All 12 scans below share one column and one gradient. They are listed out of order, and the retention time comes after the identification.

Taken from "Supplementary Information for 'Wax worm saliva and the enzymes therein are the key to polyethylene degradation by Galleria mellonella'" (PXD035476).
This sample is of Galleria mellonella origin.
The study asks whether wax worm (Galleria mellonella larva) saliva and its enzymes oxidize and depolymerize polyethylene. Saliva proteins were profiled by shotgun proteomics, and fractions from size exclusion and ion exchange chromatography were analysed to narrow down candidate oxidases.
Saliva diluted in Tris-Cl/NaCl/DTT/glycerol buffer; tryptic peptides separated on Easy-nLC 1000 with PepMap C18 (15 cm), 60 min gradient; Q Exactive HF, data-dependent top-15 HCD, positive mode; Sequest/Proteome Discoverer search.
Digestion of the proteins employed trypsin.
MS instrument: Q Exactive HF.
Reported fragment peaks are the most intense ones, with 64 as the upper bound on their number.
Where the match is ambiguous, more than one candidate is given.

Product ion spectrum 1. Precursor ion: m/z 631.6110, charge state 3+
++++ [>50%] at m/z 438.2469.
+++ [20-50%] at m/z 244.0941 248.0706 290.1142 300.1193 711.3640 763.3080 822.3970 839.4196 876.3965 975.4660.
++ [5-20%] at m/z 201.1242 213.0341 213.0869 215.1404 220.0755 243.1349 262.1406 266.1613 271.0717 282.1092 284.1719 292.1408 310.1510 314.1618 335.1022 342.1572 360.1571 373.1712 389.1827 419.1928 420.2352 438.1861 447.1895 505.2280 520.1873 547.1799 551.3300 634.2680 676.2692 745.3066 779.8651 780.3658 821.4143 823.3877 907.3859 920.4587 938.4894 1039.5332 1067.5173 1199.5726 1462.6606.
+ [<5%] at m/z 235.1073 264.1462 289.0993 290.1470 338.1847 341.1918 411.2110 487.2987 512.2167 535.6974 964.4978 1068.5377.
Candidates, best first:
#1 SC[+57.0215]SPDFC[+57.0215]TVQC[+57.0215]LPGHK (secure)
Assignments: 284.1719: y(2) | 341.1918: y(3) | 438.2469: y(4) | 551.3300: y(5) | 711.3640: y(6) | 839.4196: y(7) | 938.4894: y(8) | 1039.5332: y(9) | 1199.5726: y(10) | 779.8651: y(13) 2+ | 823.3877: y(14) 2+ | 248.0706: b(2) | 335.1022: b(3) | 547.1799: b(5) | 266.1613: y(2)-H2O | 420.2352: y(4)-H2O | 822.3970: y(7)-NH3 | 220.0755: a(2) | 282.1092: SPD-H2O internal | 292.1408: PGH internal | 300.1193: SPD internal | 360.1571: PDF internal | 447.1895: SPDF internal | 520.1873: PDFC[+57.0215] internal | 780.3658: y(13) 2+ isotope
RT (min): 27.1

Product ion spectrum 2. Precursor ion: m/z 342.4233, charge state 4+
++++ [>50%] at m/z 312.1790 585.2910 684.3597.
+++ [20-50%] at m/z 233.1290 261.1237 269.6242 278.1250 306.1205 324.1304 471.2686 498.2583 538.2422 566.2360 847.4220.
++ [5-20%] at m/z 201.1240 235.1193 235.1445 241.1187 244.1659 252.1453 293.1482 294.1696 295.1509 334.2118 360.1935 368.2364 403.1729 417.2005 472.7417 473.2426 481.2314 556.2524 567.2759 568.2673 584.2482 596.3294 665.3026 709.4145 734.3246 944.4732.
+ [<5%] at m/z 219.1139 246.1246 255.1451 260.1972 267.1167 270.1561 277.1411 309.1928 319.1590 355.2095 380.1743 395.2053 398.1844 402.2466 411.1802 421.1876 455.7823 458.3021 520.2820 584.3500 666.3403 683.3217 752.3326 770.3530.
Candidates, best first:
#1 VEGHPYVSWHR (secure)
Assignments: 312.1790: y(2) | 498.2583: y(3) | 585.2910: y(4) | 293.1482: y(4) 2+ | 684.3597: y(5) | 847.4220: y(6) | 944.4732: y(7) | 472.7417: y(7) 2+ | 683.3217: b(6) | 294.1696: y(2)-H2O | 295.1509: y(2)-NH3 | 481.2314: y(3)-NH3 | 241.1187: y(3)-NH3 2+ | 567.2759: y(4)-H2O | 568.2673: y(4)-NH3 | 665.3026: b(6)-H2O | 201.1240: a(2) | 233.1290: PY-CO internal | 235.1193: HP internal | 261.1237: PY internal | 306.1205: EGH-H2O internal | 324.1304: EGH internal | 360.1935: PYV internal | 398.1844: HPY internal | 411.1802: SWH internal | 473.2426: y(7) 2+ isotope
RT (min): 13.0

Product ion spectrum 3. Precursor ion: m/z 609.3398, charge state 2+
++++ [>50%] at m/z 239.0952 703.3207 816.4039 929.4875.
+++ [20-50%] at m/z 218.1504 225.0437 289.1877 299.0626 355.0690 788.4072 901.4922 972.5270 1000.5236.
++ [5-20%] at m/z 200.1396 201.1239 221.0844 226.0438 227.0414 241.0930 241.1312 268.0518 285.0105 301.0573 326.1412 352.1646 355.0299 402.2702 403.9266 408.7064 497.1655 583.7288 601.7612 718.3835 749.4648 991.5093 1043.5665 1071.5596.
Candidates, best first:
#1 TRNEMAILAAK (secure)
Assignments: 218.1504: y(2) | 289.1877: y(3) | 402.2702: y(4) | 703.3207: b(6) | 352.1646: b(6) 2+ | 816.4039: b(7) | 408.7064: b(7) 2+ | 929.4875: b(8) | 1000.5236: b(9) | 1071.5596: b(10) | 200.1396: y(2)-H2O | 201.1239: y(2)-NH3 | 241.1312: b(2)-NH3 | 788.4072: a(7) | 901.4922: a(8) | 972.5270: a(9) | 1043.5665: a(10)
RT (min): 16.0

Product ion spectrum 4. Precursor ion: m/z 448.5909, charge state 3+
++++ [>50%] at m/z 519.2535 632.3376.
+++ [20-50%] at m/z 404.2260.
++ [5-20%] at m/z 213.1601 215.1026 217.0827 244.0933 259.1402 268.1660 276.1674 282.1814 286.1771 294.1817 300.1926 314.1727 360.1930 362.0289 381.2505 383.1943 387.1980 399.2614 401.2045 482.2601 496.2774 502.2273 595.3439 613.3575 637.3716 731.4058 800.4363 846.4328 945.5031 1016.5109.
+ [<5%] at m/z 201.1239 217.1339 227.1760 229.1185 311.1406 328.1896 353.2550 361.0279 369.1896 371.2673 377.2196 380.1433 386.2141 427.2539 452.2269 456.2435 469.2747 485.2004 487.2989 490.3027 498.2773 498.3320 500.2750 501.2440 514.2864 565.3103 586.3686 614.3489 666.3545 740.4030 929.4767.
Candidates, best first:
#1 LVSVVDVIDQTR (secure)
Assignments: 276.1674: y(2) | 404.2260: y(3) | 519.2535: y(4) | 632.3376: y(5) | 731.4058: y(6) | 846.4328: y(7) | 945.5031: y(8) | 213.1601: b(2) | 300.1926: b(3) | 399.2614: b(4) | 498.3320: b(5) | 613.3575: b(6) | 259.1402: y(2)-NH3 | 386.2141: y(3)-H2O | 387.1980: y(3)-NH3 | 501.2440: y(4)-H2O | 502.2273: y(4)-NH3 | 282.1814: b(3)-H2O | 381.2505: b(4)-H2O | 595.3439: b(6)-H2O | 371.2673: a(4) | 201.1239: ID-CO internal | 215.1026: VD internal | 229.1185: ID internal | 244.0933: DQ internal | 268.1660: VSV-H2O internal | 286.1771: VSV internal | 314.1727: VVD internal | 328.1896: DVI internal | 401.2045: SVVD internal | 427.2539: VDVI internal | 456.2435: VIDQ internal
RT (min): 47.7

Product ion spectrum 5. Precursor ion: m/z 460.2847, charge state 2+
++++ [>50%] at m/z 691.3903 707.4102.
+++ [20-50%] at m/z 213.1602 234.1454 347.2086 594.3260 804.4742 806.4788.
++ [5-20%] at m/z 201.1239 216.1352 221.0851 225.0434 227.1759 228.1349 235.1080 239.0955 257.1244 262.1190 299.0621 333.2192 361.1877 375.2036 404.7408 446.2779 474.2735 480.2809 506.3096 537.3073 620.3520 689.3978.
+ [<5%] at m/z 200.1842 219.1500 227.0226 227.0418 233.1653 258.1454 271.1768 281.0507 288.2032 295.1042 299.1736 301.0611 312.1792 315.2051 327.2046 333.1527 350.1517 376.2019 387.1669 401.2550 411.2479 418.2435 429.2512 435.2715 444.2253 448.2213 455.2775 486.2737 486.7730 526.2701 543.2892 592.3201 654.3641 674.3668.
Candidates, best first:
#1 IVLGGFVSK (secure)
Assignments: 234.1454: y(2) | 480.2809: y(4) | 537.3073: y(5) | 594.3260: y(6) | 707.4102: y(7) | 806.4788: y(8) | 213.1602: b(2) | 216.1352: y(2)-H2O | 315.2051: y(3)-H2O | 689.3978: y(7)-H2O | 228.1349: LGG internal | 262.1190: GGF internal | 327.2046: VLGG internal | 361.1877: GGFV internal | 375.2036: LGGF internal
RT (min): 33.9

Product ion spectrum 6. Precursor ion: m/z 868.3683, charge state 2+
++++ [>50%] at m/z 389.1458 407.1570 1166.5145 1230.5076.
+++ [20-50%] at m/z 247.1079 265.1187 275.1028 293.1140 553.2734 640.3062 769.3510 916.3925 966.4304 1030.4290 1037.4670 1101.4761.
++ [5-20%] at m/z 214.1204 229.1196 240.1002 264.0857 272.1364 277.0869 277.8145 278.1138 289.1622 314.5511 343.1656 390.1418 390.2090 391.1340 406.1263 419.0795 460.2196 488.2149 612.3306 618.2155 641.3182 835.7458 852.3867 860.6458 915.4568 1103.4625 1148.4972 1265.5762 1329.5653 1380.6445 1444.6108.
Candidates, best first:
#1 EYNVEANM[+15.9949]ESYTNR (secure)
Assignments: 289.1622: y(2) | 390.2090: y(3) | 553.2734: y(4) | 640.3062: y(5) | 769.3510: y(6) | 916.3925: y(7) | 1030.4290: y(8) | 1230.5076: y(10) | 1329.5653: y(11) | 293.1140: b(2) | 407.1570: b(3) | 272.1364: y(2)-NH3 | 852.3867: y(7)-CH4SO | 966.4304: y(8)-CH4SO | 1037.4670: y(9)-CH4SO | 1166.5145: y(10)-CH4SO | 1265.5762: y(11)-CH4SO | 275.1028: b(2)-H2O | 389.1458: b(3)-H2O | 488.2149: b(4)-H2O | 265.1187: a(2) | 214.1204: NV internal | 229.1196: VE internal | 277.0869: M[+15.9949]E internal | 278.1138: YN internal
RT (min): 36.7

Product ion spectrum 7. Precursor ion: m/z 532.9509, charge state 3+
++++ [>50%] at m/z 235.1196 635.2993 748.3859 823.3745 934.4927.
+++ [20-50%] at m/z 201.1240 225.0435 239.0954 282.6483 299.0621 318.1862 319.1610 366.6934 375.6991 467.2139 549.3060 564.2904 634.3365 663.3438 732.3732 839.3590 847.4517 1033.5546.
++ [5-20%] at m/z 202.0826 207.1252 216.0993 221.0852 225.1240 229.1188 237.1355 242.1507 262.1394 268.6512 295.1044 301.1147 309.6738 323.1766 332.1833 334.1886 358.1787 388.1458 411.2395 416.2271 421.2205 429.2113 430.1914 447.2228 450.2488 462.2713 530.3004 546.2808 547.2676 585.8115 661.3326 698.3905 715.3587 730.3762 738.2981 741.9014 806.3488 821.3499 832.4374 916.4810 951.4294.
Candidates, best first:
#1 NSKPHVSVLTSQGDK (secure)
Assignments: 262.1394: y(2) | 319.1610: y(3) | 447.2228: y(4) | 635.2993: y(6) | 748.3859: y(7) | 847.4517: y(8) | 934.4927: y(9) | 1033.5546: y(10) | 585.8115: y(11) 2+ | 634.3365: y(12) 2+ | 698.3905: y(13) 2+ | 741.9014: y(14) 2+ | 202.0826: b(2) | 564.2904: b(5) | 282.6483: b(5) 2+ | 332.1833: b(6) 2+ | 375.6991: b(7) 2+ | 429.2113: y(4)-H2O | 430.1914: y(4)-NH3 | 730.3762: y(7)-H2O | 916.4810: y(9)-H2O | 546.2808: b(5)-H2O | 547.2676: b(5)-NH3 | 323.1766: b(6)-H2O 2+ | 732.3732: b(7)-H2O | 366.6934: b(7)-H2O 2+ | 832.4374: b(8)-NH3 | 416.2271: b(8)-H2O 2+ | 207.1252: PH-CO internal | 216.0993: SQ internal | 235.1196: PH internal | 237.1355: HV internal | 301.1147: QGD internal | 334.1886: PHV internal | 388.1458: SQGD internal | 421.2205: PHVS internal | 450.2488: SKPH internal
RT (min): 7.0

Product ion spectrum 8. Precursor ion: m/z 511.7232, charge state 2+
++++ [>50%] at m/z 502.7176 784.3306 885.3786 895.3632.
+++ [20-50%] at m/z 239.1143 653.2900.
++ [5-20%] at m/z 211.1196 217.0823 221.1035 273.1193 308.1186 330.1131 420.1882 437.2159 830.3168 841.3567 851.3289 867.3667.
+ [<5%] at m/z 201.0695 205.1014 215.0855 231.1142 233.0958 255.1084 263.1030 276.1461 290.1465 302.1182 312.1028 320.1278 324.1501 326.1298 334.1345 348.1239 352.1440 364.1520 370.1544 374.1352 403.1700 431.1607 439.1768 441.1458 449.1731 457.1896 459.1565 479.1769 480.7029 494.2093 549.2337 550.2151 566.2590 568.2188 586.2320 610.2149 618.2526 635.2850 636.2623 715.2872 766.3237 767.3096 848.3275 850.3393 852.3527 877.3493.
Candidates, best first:
#1 HTMSEFDR (secure)
Assignments: 290.1465: y(2) | 437.2159: y(3) | 566.2590: y(4) | 653.2900: y(5) | 784.3306: y(6) | 885.3786: y(7) | 239.1143: b(2) | 370.1544: b(3) | 457.1896: b(4) | 586.2320: b(5) | 848.3275: b(7) | 273.1193: y(2)-NH3 | 420.1882: y(3)-NH3 | 549.2337: y(4)-NH3 | 635.2850: y(5)-H2O | 636.2623: y(5)-NH3 | 766.3237: y(6)-H2O | 767.3096: y(6)-NH3 | 867.3667: y(7)-H2O | 221.1035: b(2)-H2O | 352.1440: b(3)-H2O | 439.1768: b(4)-H2O | 568.2188: b(5)-H2O | 715.2872: b(6)-H2O | 830.3168: b(7)-H2O | 211.1196: a(2) | 502.7176: prec-H2O 2+ | 205.1014: TM-CO internal | 215.0855: TM-H2O internal | 217.0823: SE internal | 233.0958: TM internal | 263.1030: FD internal | 302.1182: TMS-H2O internal | 320.1278: TMS internal | 330.1131: MSE-H2O internal | 348.1239: MSE internal | 364.1520: SEF internal | 449.1731: TMSE internal | 479.1769: SEFD internal
RT (min): 7.5

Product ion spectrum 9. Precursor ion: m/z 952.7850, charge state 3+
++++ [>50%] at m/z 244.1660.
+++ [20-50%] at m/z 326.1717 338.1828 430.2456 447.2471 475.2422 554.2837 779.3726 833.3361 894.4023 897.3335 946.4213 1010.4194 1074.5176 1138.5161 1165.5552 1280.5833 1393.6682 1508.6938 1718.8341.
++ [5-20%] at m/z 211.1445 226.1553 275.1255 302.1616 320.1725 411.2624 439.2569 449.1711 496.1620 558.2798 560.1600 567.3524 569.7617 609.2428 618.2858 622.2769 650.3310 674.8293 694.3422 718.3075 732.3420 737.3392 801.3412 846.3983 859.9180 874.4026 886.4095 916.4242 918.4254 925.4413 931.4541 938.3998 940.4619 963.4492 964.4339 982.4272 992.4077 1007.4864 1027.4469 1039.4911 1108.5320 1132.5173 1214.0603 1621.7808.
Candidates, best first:
#1 LSHHM[+15.9949]C[+57.0215]DLKPLDLDGTLDEGYWPK (secure)
Assignments: 244.1660: y(2) | 430.2456: y(3) | 650.3310: y(5) | 779.3726: y(6) | 894.4023: y(7) | 1007.4864: y(8) | 1108.5320: y(9) | 1165.5552: y(10) | 1280.5833: y(11) | 1393.6682: y(12) | 1508.6938: y(13) | 1621.7808: y(14) | 1718.8341: y(15) | 859.9180: y(15) 2+ | 338.1828: b(3) | 475.2422: b(4) | 622.2769: b(5) | 897.3335: b(7) | 449.1711: b(7) 2+ | 1010.4194: b(8) | 1138.5161: b(9) | 569.7617: b(9) 2+ | 618.2858: b(10) 2+ | 674.8293: b(11) 2+ | 732.3420: b(12) 2+ | 846.3983: b(14) 2+ | 925.4413: b(16) 2+ | 1039.4911: b(18) 2+ | 1132.5173: b(20) 2+ | 1214.0603: b(21) 2+ | 226.1553: y(2)-H2O | 320.1725: b(3)-H2O | 558.2798: b(5)-CH4SO | 718.3075: b(6)-CH4SO | 833.3361: b(7)-CH4SO | 946.4213: b(8)-CH4SO | 992.4077: b(8)-H2O | 1074.5176: b(9)-CH4SO | 916.4242: b(16)-H2O 2+ | 447.2471: a(4) | 982.4272: a(8) | 931.4541: prec-CH4SO 3+ | 211.1445: PL internal | 275.1255: HH internal | 326.1717: PLD internal | 439.2569: PLDL internal | 554.2837: PLDLD internal | 560.1600: HM[+15.9949]C[+57.0215]D internal
RT (min): 46.3

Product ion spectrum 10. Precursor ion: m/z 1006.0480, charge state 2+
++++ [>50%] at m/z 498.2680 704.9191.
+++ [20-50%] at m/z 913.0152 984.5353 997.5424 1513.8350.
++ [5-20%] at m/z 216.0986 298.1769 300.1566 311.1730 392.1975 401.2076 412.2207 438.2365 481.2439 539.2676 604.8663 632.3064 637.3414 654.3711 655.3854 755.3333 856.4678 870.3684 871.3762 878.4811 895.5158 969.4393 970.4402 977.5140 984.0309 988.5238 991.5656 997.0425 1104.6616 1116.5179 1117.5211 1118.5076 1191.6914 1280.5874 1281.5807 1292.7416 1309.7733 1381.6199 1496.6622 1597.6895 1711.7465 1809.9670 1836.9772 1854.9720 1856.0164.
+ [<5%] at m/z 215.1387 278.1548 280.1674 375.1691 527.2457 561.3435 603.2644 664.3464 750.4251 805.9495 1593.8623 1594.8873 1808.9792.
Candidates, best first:
#1 GELTSDVTSLIQIRPPER (secure)
Assignments: 498.2680: y(4) | 654.3711: y(5) | 895.5158: y(7) | 561.3435: y(9) 2+ | 604.8663: y(10) 2+ | 1309.7733: y(11) | 655.3854: y(11) 2+ | 704.9191: y(12) 2+ | 856.4678: y(15) 2+ | 913.0152: y(16) 2+ | 300.1566: b(3) | 401.2076: b(4) | 603.2644: b(6) | 1513.8350: b(14) | 805.9495: b(15) 2+ | 1836.9772: b(17) | 481.2439: y(4)-NH3 | 637.3414: y(5)-NH3 | 750.4251: y(6)-NH3 | 878.4811: y(7)-NH3 | 991.5656: y(8)-NH3 | 1104.6616: y(9)-NH3 | 1191.6914: y(10)-NH3 | 1292.7416: y(11)-NH3 | 1593.8623: b(15)-NH3 | 1808.9792: a(17) | 997.0425: prec-H2O 2+ | 997.5424: prec-NH3 2+ | 215.1387: LT internal
RT (min): 51.3

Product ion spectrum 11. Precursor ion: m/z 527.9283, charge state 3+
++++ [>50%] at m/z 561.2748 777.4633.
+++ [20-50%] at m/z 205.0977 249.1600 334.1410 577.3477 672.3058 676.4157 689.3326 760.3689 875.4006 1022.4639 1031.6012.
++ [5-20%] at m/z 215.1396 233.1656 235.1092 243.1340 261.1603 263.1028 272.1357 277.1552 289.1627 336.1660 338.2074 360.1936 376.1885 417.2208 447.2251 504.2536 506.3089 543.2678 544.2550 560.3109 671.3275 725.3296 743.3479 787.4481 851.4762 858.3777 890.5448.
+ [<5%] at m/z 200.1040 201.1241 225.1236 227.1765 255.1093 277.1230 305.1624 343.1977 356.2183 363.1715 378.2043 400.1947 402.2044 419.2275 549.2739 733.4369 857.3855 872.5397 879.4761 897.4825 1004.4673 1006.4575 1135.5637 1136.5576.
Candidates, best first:
#1 GFELLFDAQGSQNR (secure)
Assignments: 289.1627: y(2) | 417.2208: y(3) | 504.2536: y(4) | 561.2748: y(5) | 689.3326: y(6) | 760.3689: y(7) | 875.4006: y(8) | 1022.4639: y(9) | 1135.5637: y(10) | 205.0977: b(2) | 334.1410: b(3) | 447.2251: b(4) | 560.3109: b(5) | 272.1357: y(2)-NH3 | 400.1947: y(3)-NH3 | 543.2678: y(5)-H2O | 544.2550: y(5)-NH3 | 671.3275: y(6)-H2O | 672.3058: y(6)-NH3 | 336.1660: y(6)-H2O 2+ | 743.3479: y(7)-NH3 | 857.3855: y(8)-H2O | 858.3777: y(8)-NH3 | 1004.4673: b(9)-NH3 | 419.2275: a(4) | 200.1040: AQ internal | 215.1396: EL-CO internal | 225.1236: EL-H2O internal | 227.1765: LL internal | 233.1656: LF-CO internal | 235.1092: FD-CO internal | 243.1340: EL internal | 261.1603: LF internal | 263.1028: FD internal | 338.2074: ELL-H2O internal | 356.2183: ELL internal | 376.1885: LFD internal | 1136.5576: y(10) isotope
Looks chimeric with: YLTVAAIFR/2 at m/z 527.31, with 277.1552: b(2) | 378.2043: b(3) | 506.3089: y(4) | 577.3477: y(5) | 676.4157: y(6) | 777.4633: y(7) | 890.5448: y(8)
RT (min): 50.0

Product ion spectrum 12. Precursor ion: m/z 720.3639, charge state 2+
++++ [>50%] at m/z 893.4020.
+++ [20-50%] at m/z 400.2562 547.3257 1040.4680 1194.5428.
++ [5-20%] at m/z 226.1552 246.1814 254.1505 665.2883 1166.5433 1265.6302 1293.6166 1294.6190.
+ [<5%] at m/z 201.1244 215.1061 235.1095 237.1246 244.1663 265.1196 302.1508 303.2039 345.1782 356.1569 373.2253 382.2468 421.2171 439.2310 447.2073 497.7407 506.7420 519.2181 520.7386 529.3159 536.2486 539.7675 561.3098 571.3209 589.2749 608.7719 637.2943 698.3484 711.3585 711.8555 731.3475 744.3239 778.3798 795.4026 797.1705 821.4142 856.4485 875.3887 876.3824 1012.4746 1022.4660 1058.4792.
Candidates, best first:
#1 YTRDELDFPGVK (secure)
Assignments: 246.1814: y(2) | 303.2039: y(3) | 400.2562: y(4) | 547.3257: y(5) | 265.1196: b(2) | 421.2171: b(3) | 536.2486: b(4) | 665.2883: b(5) | 778.3798: b(6) | 893.4020: b(7) | 447.2073: b(7) 2+ | 1040.4680: b(8) | 520.7386: b(8) 2+ | 1194.5428: b(10) | 1293.6166: b(11) | 382.2468: y(4)-H2O | 519.2181: b(4)-NH3 | 875.3887: b(7)-H2O | 876.3824: b(7)-NH3 | 1022.4660: b(8)-H2O | 237.1246: a(2) | 637.2943: a(5) | 1012.4746: a(8) | 1166.5433: a(10) | 711.3585: prec-H2O 2+ | 711.8555: prec-NH3 2+ | 254.1505: PGV internal | 302.1508: FPG internal | 1294.6190: b(11) isotope
RT (min): 30.3